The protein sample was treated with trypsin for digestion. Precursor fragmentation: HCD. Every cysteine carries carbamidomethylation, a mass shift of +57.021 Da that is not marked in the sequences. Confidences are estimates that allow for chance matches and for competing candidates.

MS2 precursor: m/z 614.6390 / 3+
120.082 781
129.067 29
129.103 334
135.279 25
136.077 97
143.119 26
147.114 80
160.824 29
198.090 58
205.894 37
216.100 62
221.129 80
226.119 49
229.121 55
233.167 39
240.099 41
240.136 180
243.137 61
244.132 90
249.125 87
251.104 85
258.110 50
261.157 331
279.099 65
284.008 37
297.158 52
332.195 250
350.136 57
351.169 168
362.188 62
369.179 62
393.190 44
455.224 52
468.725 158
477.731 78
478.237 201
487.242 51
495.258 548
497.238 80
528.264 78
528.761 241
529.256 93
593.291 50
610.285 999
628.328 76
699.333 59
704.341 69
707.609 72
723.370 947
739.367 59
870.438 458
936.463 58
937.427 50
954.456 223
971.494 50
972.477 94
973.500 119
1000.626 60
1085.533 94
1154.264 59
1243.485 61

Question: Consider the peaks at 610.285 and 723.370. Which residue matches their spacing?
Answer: For a gap of 113.085, the match is leucine or isoleucine (L/I), with residue mass 113.084.

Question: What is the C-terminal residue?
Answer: Lysine, written K.

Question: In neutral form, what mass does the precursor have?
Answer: 1840.895 Da; that is (m/z − 1.00728) times 3.

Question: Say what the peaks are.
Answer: 120.08 (Imm-F), 129.10 (y1-H2O), 136.08 (Imm-Y), 147.11 (y1), 198.09 (internal-NT-H2O), 216.10 (internal-NT), 229.12 (internal-LD), 240.10 (internal-EQ-H2O), 240.14 (b2-H2O), 243.14 (internal-LE), 244.13 (y2-NH3), 249.13 (b4-H2O 2+), 251.10 (internal-DY-CO), 258.11 (internal-EQ), 261.16 (y2), 279.10 (internal-DY), 332.20 (y3), 350.14 (internal-DYA), 362.19 (y6 2+), 369.18 (b3-H2O), 477.73 (b8-H2O 2+), 478.24 (y4-NH3), 495.26 (y4), 497.24 (b4-H2O), 610.29 (y5), 628.33 (b5), 723.37 (y6), 739.37 (b6-H2O), 870.44 (y7), 954.46 (b8-H2O), 971.49 (y8), 972.48 (b8), 1085.53 (y9)

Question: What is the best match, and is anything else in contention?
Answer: EKEQLENTFLDYANK
ID confidence: 0.99

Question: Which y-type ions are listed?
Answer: y1, y2, y3, y4, y5, y6, y7, y8 and y9.

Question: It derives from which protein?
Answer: Calcium homeostasis modulator protein 5 (CALHM5, Q8N5C1), residues 222 to 236.

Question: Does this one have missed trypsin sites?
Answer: 1 found, after K2.

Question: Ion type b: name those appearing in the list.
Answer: b5 and b8.